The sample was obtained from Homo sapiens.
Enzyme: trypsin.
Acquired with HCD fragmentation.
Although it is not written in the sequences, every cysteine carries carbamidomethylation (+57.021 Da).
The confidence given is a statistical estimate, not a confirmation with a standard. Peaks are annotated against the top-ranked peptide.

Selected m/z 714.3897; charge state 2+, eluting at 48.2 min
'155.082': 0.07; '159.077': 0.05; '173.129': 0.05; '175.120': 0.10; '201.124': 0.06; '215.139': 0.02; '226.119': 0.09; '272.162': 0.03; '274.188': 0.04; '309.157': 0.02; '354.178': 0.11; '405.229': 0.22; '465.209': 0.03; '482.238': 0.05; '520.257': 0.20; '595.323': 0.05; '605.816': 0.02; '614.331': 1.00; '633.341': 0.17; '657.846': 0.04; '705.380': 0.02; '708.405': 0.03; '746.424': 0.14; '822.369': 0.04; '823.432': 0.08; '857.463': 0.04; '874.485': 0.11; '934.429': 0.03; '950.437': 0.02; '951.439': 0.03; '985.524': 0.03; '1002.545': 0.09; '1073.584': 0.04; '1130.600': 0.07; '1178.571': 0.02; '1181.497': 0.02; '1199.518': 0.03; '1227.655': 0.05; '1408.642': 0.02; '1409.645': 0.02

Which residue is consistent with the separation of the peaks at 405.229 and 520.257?
The peaks are 115.028 apart, matching asparagine (N) with deamidation with residue mass 115.027.

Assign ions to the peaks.
155.082 = PG internal; 173.129 = a_2; 175.120 = y_1; 201.124 = b_2; 226.119 = PGA internal; 274.188 = y_2; 354.178 = PGAQ internal; 405.229 = y_3; 482.238 = PGAQQ internal; 520.257 = y_4; 595.323 = PGAQQL internal; 605.816 = y_11-NH3++; 614.331 = y_11++; 633.341 = y_5; 657.846 = y_12++; 705.380 = parent-H2O++; 746.424 = y_6; 857.463 = y_7-NH3; 874.485 = y_7; 985.524 = y_8-NH3; 1002.545 = y_8; 1073.584 = y_9; 1130.600 = y_10; 1227.655 = y_11

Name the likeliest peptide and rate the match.
LSPGAQQLIN[Deamidated]MVR
How sure: near certain, 99%

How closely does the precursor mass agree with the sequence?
+3.2 ppm, based on a calculated m/z of 714.3874.

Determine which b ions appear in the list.
b2.

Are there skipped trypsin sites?
Count: 0.